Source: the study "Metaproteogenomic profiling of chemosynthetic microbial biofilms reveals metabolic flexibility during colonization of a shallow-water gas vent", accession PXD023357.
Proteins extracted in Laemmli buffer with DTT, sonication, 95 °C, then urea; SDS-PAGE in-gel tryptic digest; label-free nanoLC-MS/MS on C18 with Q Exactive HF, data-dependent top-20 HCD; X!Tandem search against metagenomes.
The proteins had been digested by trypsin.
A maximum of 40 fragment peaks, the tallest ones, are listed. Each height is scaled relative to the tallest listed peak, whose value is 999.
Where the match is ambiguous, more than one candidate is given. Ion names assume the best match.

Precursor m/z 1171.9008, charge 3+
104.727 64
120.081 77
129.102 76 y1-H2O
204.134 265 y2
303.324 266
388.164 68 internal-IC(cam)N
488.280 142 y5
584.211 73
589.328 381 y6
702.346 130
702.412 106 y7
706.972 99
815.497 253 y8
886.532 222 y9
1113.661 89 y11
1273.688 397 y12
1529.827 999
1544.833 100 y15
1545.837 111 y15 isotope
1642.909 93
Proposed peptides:
#1 AMSAWTMGVNQSTMGTDTVSAIC(cam)NLALITGNLGK	probable, 90%
Modifications: carbamidomethylation on C23 | Monoisotopic mass: 3512.6772 Da | Cleavages seen: 9 of 33 | Precursor neutral mass: 3512.681 Da | Order not fixed by the main ion series: A1-V19, S20-I22, N24-L25, G30-L32, G33-K34